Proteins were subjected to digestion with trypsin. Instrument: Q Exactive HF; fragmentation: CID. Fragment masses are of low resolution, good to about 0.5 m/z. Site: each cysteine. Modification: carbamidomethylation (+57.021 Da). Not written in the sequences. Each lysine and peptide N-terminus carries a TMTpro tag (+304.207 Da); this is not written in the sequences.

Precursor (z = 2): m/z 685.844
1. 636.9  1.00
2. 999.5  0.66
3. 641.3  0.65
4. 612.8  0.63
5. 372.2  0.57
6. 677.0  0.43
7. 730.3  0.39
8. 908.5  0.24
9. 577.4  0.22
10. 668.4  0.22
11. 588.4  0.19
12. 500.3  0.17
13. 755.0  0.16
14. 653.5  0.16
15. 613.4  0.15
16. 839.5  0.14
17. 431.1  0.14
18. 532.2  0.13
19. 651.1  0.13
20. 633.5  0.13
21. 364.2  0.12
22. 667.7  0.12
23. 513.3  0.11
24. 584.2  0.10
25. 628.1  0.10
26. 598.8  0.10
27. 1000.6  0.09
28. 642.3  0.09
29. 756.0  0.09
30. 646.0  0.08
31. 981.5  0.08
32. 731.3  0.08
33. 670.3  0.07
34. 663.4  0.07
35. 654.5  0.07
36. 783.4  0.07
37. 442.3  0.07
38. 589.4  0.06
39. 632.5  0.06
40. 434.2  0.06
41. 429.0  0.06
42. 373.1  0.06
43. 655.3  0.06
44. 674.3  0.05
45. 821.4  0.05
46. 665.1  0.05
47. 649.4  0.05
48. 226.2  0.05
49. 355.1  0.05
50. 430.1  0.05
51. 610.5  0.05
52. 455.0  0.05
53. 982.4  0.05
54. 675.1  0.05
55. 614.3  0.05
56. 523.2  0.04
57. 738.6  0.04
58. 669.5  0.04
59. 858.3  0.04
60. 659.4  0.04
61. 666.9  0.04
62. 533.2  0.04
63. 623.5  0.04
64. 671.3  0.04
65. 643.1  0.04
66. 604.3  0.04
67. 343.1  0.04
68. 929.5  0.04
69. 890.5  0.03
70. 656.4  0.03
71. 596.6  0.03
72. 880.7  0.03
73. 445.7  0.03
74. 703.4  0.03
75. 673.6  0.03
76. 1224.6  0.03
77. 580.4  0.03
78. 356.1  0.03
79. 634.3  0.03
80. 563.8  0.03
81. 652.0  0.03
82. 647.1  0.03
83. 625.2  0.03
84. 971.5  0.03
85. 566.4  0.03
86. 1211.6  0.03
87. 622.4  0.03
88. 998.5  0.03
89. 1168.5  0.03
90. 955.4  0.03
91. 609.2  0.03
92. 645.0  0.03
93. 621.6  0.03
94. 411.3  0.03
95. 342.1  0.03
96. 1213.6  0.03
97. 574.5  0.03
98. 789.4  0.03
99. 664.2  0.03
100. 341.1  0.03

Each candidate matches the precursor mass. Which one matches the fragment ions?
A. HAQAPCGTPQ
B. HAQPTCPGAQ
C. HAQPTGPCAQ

HAQPTCPGAQ, labeled B.

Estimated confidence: secure, 99%
Assignments: 355.1 is y4-17, 372.2 is y4, 373.1 is y4+i, 442.3 is b1, 500.3 is b6^2, 513.3 is b2, 532.2 is y5, 533.2 is y5+i, 577.4 is b8^2, 612.8 is b9^2, 613.4 is a3, 641.3 is b3, 642.3 is b3+i, 677.0 is p-18^2, 730.3 is y7, 731.3 is y7+i, 821.4 is b5-18, 839.5 is b5, 858.3 is y8, 929.5 is y9, 971.5 is a6, 981.5 is b6-18, 999.5 is b6, 1000.6 is b6+i, 1224.6 is b9